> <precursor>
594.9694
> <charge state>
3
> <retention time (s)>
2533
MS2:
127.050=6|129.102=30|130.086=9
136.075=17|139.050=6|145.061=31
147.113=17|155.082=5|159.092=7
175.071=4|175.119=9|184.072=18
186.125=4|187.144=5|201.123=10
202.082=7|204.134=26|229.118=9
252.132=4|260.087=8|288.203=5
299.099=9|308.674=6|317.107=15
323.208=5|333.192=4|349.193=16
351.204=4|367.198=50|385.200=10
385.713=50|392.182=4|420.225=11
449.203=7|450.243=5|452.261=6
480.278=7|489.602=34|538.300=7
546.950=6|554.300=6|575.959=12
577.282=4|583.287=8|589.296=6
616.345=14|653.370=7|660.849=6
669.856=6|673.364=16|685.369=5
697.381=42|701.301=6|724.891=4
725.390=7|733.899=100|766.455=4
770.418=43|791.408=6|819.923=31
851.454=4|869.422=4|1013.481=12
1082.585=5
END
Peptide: GSGDPMRPSKPGPVSWK
Match confidence: 99%
Alternative assignments: nothing close
Elemental formula: C78H123N23O23S | Monoisotopic mass: 1781.8883 Da | Intensity explained: 67% | Cleavages seen: 12 of 16 | From protein: Protein SCO1 homolog, mitochondrial (SCO1, A1A4J8) | Position in protein: 84-100 | Species: Bos taurus | Order taken from the database: M6-R7, P8-K10, P13-V14
Explained peaks:
mz,ion
127.050,b2-H2O+
129.102,y1-H2O+
130.086,y1-NH3+
145.061,b2+
147.113,y1+
155.082,internal PG
159.092,imm W
184.072,b3-H2O+
202.082,b3+
252.132,internal PGP
260.087,internal SGD
299.099,b4-H2O+
308.674,y5++
317.107,b4+
333.192,y2+
351.204,internal PGPV
385.200,internal PMR
385.713,y7++
420.225,y3+
546.950,y15+++
575.959,y16+++
589.296,precursor-NH3+++
616.345,y5+
673.364,y6+
685.369,y12++
697.381,internal PMRPSK
701.301,b7+
724.891,y13-H2O++
725.390,y13-NH3++
733.899,y13++
770.418,y7+
791.408,y14++
819.923,y15++
1013.481,b10+
1082.585,y10+

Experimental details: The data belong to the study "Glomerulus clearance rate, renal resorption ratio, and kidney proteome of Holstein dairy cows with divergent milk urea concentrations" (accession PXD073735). Sample species: Bos taurus. Sample details: strain: German Holstein; material: kidney cortex and medulla; medium: total mixed ration, 15% crude protein. The proteins underwent trypsin digestion. Analysis was carried out on Q Exactive HF.